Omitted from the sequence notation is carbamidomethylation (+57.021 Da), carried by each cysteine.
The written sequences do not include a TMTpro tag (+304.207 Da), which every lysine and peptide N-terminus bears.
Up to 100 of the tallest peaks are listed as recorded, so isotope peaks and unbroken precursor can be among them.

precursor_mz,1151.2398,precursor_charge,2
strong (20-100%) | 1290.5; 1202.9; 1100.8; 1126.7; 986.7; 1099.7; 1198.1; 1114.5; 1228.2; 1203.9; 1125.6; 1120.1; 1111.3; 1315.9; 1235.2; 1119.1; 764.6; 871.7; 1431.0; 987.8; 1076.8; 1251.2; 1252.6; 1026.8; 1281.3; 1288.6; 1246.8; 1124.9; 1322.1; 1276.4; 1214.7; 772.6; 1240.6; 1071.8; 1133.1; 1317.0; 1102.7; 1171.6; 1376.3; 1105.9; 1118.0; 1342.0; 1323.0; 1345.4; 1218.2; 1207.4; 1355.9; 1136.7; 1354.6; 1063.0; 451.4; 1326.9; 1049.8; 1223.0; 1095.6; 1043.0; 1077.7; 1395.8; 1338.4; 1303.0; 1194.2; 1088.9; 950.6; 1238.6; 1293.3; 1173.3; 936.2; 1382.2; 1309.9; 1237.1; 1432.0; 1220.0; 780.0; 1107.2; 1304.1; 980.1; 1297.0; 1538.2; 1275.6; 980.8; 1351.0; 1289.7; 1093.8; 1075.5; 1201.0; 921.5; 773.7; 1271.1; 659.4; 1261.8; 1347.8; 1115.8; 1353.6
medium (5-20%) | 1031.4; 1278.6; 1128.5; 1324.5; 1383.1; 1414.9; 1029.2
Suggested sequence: LLQLVDLPLLDSLLK, high, 90%
Modified residues: only the fixed ones
Molecular formula: C96[13C]14H191N19[15N]4O28
Monoisotopic mass: 2300.4580 Da
Share of listed intensity explained: 20%
Cleavages seen: 9 of 14
Organism: Homo sapiens
Precursor neutral mass: 2300.465 Da
Residues whose order the peaks leave open: L1-Q3, L10-D11, S12-L14
Identified fragments: 1202.9 = y8, 986.7 = b6, 1099.7 = b7, 1203.9 = y8 isotope, 1315.9 = y9, 764.6 = y4, 871.7 = b5, 1431.0 = y10, 987.8 = b6 isotope, 772.6 = b4, 1317.0 = y9 isotope, 1105.9 = y7, 451.4 = y1, 1309.9 = b9, 1432.0 = y10 isotope, 659.4 = b3

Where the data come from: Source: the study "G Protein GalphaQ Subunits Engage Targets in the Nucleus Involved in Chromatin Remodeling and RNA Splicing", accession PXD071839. The sample was prepared from Homo sapiens. Experimental condition: strain: HEK293A; material: cells; extract: streptavidin pulldown of biotinylated proteins; multiplexed conditions: Galphaq(Q209L)-TurboID, Galphaq(wild type)-TurboID, TurboID-CaaX control. Proteins were cut into peptides with trypsin. Instrument: Orbitrap Fusion, CID. Low-resolution MS/MS; allow 0.5 m/z on fragment masses.